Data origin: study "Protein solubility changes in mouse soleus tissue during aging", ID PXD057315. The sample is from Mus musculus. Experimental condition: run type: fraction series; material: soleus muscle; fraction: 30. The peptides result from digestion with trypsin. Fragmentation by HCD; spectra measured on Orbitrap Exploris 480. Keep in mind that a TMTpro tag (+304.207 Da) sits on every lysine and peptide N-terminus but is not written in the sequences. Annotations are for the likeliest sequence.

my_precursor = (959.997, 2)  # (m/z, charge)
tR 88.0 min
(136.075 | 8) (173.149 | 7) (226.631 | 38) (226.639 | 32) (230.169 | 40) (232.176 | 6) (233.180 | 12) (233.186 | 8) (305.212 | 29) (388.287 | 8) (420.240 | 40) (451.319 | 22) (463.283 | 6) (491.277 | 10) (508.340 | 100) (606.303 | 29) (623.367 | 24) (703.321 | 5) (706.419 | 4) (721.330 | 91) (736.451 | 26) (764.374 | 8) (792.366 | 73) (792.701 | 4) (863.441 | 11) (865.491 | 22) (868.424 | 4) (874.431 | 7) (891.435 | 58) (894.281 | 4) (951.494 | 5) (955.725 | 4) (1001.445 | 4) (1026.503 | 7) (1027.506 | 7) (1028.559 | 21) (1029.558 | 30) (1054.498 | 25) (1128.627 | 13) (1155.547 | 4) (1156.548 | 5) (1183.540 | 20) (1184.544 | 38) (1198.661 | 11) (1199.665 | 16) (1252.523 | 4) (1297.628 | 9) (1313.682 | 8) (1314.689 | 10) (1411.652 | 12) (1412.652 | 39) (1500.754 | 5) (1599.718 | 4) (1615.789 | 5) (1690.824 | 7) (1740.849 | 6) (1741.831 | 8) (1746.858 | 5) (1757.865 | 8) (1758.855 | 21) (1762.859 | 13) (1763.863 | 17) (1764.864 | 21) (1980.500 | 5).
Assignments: y1+ +K (451.319) | y2+ +G (508.340) | y3+ +D (623.367) | y4+ +L (736.451) | y5+ +E (865.491) | y6+ +Y (1028.559) | y8+ +AV (1198.661) | y9+ +D (1313.682) | b1+ +D (420.240) | b2+ +A (491.277) | b3+ +D (606.303) | b4+ +D (721.330) | b5+ +A (792.366) | b6+ +V (891.435) | b7+ +Y (1054.498) | b8+ +E (1183.540) | b10+ +LD (1411.652) | b4-H2O+ (703.321) | a2+ (463.283) | a5+ (764.374) | a6+ (863.441) | a7+ (1026.503) | a8+ (1155.547) | imm Y (136.075) | cleaved tag (305.212) | a7+ M+1 (1027.506) | a8+ M+1 (1156.548) | y8+ M+1 (1199.665) | y9+ M+1 (1314.689)
Putative peptide: DADDAVYELDGK (high, 99%)
Mods: only the fixed ones
Explained intensity: 61%
Bond coverage: 11 of 11
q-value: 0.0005
Species: Mus musculus
Neutral mass: 1917.979 Da